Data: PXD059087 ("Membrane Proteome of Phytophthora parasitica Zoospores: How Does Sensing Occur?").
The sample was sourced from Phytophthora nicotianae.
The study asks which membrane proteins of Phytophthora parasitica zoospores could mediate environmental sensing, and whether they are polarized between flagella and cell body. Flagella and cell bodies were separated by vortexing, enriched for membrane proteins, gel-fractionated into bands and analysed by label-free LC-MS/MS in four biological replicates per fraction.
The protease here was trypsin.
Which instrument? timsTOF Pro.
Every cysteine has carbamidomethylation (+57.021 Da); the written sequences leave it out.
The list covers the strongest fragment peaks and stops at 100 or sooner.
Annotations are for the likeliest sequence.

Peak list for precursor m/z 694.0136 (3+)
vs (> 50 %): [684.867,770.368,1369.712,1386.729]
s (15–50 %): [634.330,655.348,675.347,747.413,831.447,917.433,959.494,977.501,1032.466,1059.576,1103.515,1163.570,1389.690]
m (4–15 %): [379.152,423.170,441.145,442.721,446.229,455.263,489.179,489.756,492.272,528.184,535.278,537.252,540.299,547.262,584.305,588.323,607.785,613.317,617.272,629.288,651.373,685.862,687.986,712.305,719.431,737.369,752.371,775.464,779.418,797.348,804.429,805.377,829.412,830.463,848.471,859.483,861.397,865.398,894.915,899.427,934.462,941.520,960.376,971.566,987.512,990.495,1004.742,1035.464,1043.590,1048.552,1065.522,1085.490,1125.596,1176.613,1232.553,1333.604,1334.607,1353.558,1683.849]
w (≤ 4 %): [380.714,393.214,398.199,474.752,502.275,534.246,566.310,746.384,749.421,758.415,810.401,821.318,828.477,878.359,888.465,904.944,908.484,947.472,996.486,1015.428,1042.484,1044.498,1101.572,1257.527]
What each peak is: 455.263 y4, 584.305 y5, 655.348 y6, 770.368 y7, 917.433 y8, 1032.466 y9, 1103.515 y10, 1232.553 y11, 1333.604 y12, 634.330 b7, 747.413 b8, 848.471 b9, 977.501 b10, 1048.552 b11, 1163.570 b12, 752.371 y7-H2O, 899.427 y8-H2O, 1085.490 y10-H2O, 830.463 b9-H2O, 959.494 b10-H2O
Candidates:
  APSHVAALTEADFDAEVIHS: fairly confident, 90%
Mods: none; Elemental formula: C91H138N24O32; Calculated mass: 2078.9909 Da; Error: +13.5 ppm; Explained intensity: 37%; Cleavages seen: 10 of 19